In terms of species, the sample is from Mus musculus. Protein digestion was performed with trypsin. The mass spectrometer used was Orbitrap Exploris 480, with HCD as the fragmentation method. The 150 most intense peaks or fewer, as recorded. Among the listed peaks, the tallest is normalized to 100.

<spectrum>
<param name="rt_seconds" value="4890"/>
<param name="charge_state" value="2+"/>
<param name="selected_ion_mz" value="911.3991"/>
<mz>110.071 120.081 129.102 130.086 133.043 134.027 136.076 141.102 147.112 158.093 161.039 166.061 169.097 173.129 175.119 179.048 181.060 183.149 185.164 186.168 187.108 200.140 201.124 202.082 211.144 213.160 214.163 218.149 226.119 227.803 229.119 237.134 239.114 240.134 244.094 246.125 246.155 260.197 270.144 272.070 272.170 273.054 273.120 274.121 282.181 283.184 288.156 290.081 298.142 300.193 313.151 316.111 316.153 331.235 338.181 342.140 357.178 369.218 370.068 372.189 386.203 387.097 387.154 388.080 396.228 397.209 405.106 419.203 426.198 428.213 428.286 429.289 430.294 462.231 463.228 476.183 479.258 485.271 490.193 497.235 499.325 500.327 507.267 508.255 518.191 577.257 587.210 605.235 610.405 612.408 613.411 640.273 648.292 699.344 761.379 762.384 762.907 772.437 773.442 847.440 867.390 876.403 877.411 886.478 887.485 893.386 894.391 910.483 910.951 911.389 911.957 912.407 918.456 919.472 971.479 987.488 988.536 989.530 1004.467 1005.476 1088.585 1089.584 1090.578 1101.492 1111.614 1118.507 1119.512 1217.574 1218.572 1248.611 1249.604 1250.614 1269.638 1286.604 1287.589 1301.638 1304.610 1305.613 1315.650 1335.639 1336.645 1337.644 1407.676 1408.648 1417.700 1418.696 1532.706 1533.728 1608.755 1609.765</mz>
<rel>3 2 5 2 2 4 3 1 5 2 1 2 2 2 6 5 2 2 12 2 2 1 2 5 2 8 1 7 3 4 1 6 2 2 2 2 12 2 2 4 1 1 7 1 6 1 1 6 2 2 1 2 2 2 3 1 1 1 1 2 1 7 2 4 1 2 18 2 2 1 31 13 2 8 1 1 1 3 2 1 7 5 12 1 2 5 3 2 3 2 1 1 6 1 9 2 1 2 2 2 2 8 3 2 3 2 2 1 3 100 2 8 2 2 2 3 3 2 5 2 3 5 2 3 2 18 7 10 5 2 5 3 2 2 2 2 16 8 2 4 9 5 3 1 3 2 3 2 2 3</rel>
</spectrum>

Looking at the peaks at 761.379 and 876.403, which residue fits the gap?
Observed 115.024, residue mass 115.027, matched to aspartate (D).

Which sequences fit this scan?
C[Carbamidomethyl]Q[Deamidated]DLSVNQDLADTDAR - 99%

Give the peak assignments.
133.043: a1+
158.093: y1-NH3+
175.119: y1+
246.155: y2+
272.070: b2-H2O+
273.054: b2-NH3+
282.181: internal LSV-H2O
283.184: internal LSV-H2O isotope
290.081: b2+
298.142: internal DLS-H2O
300.193: internal LSV
316.153: internal DLS
357.178: internal QDL
387.097: b3-H2O+
388.080: b3-NH3+
405.106: b3+
428.213: internal QDLA
462.231: y4+
490.193: a4+
518.191: b4+
577.257: y5+
587.210: b5-H2O+
648.292: y6+
761.379: y7+
762.384: y7+ isotope
876.403: y8+
877.411: y8+ isotope
1004.467: y9+
1005.476: y9+ isotope
1101.492: y10-NH3+
1118.507: y10+
1119.512: y10+ isotope
1217.574: y11+
1218.572: y11+ isotope
1286.604: y12-H2O+
1287.589: y12-NH3+
1304.610: y12+
1305.613: y12+ isotope
1417.700: y13+
1418.696: y13+ isotope
1532.706: y14+